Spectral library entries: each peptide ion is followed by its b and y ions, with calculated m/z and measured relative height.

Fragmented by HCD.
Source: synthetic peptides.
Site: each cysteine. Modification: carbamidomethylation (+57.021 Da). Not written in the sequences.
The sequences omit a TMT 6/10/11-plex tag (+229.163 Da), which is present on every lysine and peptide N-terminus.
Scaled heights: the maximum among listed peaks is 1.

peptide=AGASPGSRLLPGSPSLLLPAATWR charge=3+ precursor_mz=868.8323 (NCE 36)
m/z 175.1190 int 0.44 label y1
m/z 301.2073 int 0.26 label b1
m/z 351.1901 int 0.07 label y6++
m/z 358.2288 int 0.10 label b2
m/z 361.1983 int 0.08 label y2
m/z 429.2659 int 0.20 label b3
m/z 457.2563 int 0.38 label b8++
m/z 462.2459 int 0.03 label y3
m/z 513.7983 int 0.15 label b9++
m/z 516.2979 int 0.46 label b4
m/z 533.2831 int 0.05 label y4
m/z 570.3403 int 0.36 label b10++
m/z 604.3202 int 0.05 label y5
m/z 612.8586 int 0.02 label y11++
m/z 613.3507 int 0.02 label b5
m/z 618.8668 int 0.03 label b11++
m/z 647.3774 int 0.10 label b12++
m/z 670.3721 int 0.07 label b6
m/z 690.8935 int 0.28 label b13++
m/z 701.3729 int 0.77 label y6
m/z 733.4117 int 0.08 label y14++
m/z 739.4199 int 0.03 label b14++
m/z 757.4042 int 0.05 label b7
m/z 782.9359 int 0.38 label b15++
m/z 814.4570 int 0.26 label y7
m/z 839.4779 int 0.74 label b16++
m/z 896.0200 int 1.00 label b17++
m/z 924.5463 int 0.02 label y17++
m/z 927.5411 int 0.21 label y8
m/z 952.5620 int 0.79 label b18++
m/z 996.5731 int 0.02 label y19++
m/z 1001.0884 int 0.02 label b19++
m/z 1036.6069 int 0.13 label b20++
m/z 1040.6251 int 0.08 label y9
m/z 1045.0995 int 0.25 label y20++
m/z 1072.1255 int 0.08 label b21++
m/z 1088.6155 int 0.18 label y21++
m/z 1122.6493 int 0.31 label b22++
m/z 1124.1340 int 0.08 label y22++
m/z 1127.6571 int 0.08 label y10
m/z 1139.6735 int 0.08 label b10
m/z 1152.6448 int 0.41 label y23++
m/z 1215.6890 int 0.13 label b23++
m/z 1293.7477 int 0.02 label b12
m/z 1311.7419 int 0.07 label y12
m/z 1368.7634 int 0.08 label y13
m/z 1380.7797 int 0.03 label b13
m/z 1465.8162 int 0.54 label y14
m/z 1578.9003 int 0.08 label y15
m/z 1691.9843 int 0.07 label y16
m/z 1904.1167 int 0.02 label b18

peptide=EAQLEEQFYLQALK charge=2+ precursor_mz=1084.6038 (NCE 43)
m/z 359.2128 int 1.00 label b1
m/z 376.2757 int 0.77 label y1
m/z 430.2499 int 0.69 label b2
m/z 489.3598 int 0.31 label y2
m/z 558.3085 int 0.99 label b3
m/z 560.3969 int 0.28 label y3
m/z 671.3926 int 0.34 label b4
m/z 688.4555 int 0.13 label y4
m/z 800.4351 int 0.37 label b5
m/z 801.5396 int 0.07 label y5
m/z 929.4777 int 0.24 label b6
m/z 964.6029 int 0.04 label y6
m/z 1057.5364 int 0.23 label b7
m/z 1111.6713 int 0.02 label y7
m/z 1204.6047 int 0.08 label b8
m/z 1367.6681 int 0.03 label b9

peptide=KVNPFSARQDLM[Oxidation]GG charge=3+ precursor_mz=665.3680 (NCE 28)
m/z 133.0608 int 0.07 label y2
m/z 280.0962 int 0.13 label y3
m/z 294.2177 int 0.14 label b1++
m/z 343.7519 int 0.24 label b2++
m/z 393.1802 int 0.04 label y4
m/z 400.7733 int 1.00 label b3++
m/z 449.2997 int 0.08 label b4++
m/z 522.8339 int 0.27 label b5++
m/z 566.3500 int 0.11 label b6++
m/z 587.4281 int 0.05 label b1
m/z 597.7822 int 0.05 label y11++
m/z 601.8685 int 0.06 label b7++
m/z 679.9191 int 0.07 label b8++
m/z 686.4965 int 0.04 label b2
m/z 743.9484 int 0.01 label b9++
m/z 800.5394 int 0.08 label b3
m/z 801.4619 int 0.13 label b10++
m/z 858.0038 int 0.11 label b11++
m/z 931.5215 int 0.04 label b12++
m/z 950.4360 int 0.07 label y9
m/z 1097.5044 int 0.02 label y10
m/z 1194.5571 int 0.12 label y11
m/z 1308.6001 int 0.02 label y12

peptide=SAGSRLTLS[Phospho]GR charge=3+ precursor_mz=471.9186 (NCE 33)
m/z 175.1190 int 0.15 label y1
m/z 232.1404 int 0.20 label y2
m/z 317.2022 int 0.04 label b1
m/z 344.7006 int 0.33 label b5++
m/z 388.2393 int 0.05 label b2
m/z 401.2426 int 0.03 label b6++
m/z 445.2608 int 1.00 label b3
m/z 451.7665 int 0.09 label b7++
m/z 508.3085 int 0.06 label b8++
m/z 532.2928 int 0.07 label b4

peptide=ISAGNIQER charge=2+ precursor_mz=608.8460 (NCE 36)
m/z 175.1190 int 0.70 label y1
m/z 304.1616 int 0.08 label y2
m/z 343.2543 int 0.45 label b1
m/z 430.2863 int 0.20 label b2
m/z 432.2201 int 0.05 label y3
m/z 501.3234 int 0.15 label b3
m/z 545.3042 int 0.05 label y4
m/z 558.3448 int 0.18 label b4
m/z 659.3471 int 0.05 label y5
m/z 672.3878 int 0.95 label b5
m/z 716.3686 int 0.15 label y6
m/z 785.4719 int 0.40 label b6
m/z 787.4057 int 0.20 label y7
m/z 874.4377 int 1.00 label y8
m/z 913.5305 int 0.22 label b7
m/z 1042.5730 int 0.25 label b8

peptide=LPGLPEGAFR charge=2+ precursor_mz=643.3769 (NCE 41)
m/z 175.1190 int 0.38 label y1
m/z 322.1874 int 0.06 label y2
m/z 338.6743 int 0.02 label y6++
m/z 343.2543 int 0.68 label b1
m/z 393.2245 int 0.03 label y3
m/z 440.3070 int 0.02 label b2
m/z 450.2459 int 0.48 label y4
m/z 497.3285 int 0.19 label b3
m/z 579.2885 int 0.03 label y5
m/z 610.4125 int 0.36 label b4
m/z 676.3413 int 0.31 label y6
m/z 789.4254 int 0.04 label y7
m/z 836.5079 int 0.02 label b6
m/z 846.4468 int 0.10 label y8
m/z 893.5294 int 0.05 label b7
m/z 943.4996 int 1.00 label y9
m/z 964.5665 int 0.03 label b8

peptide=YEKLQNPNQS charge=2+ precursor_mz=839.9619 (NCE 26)
m/z 234.1084 int 0.04 label y2
m/z 348.1514 int 0.02 label y3
m/z 393.2336 int 0.05 label b1
m/z 445.2041 int 0.31 label y4
m/z 522.2761 int 0.08 label b2
m/z 559.2471 int 0.11 label y5
m/z 560.8420 int 0.15 label b5++
m/z 617.8635 int 0.61 label b6++
m/z 666.3898 int 0.11 label b7++
m/z 687.3057 int 0.02 label y6
m/z 723.4113 int 0.45 label b8++
m/z 787.4406 int 1.00 label b9++
m/z 879.5340 int 0.08 label b3
m/z 992.6181 int 0.09 label b4
m/z 1120.6766 int 0.19 label b5
m/z 1157.6476 int 0.05 label y8
m/z 1234.7196 int 0.39 label b6
m/z 1286.6902 int 0.04 label y9
m/z 1445.8153 int 0.03 label b8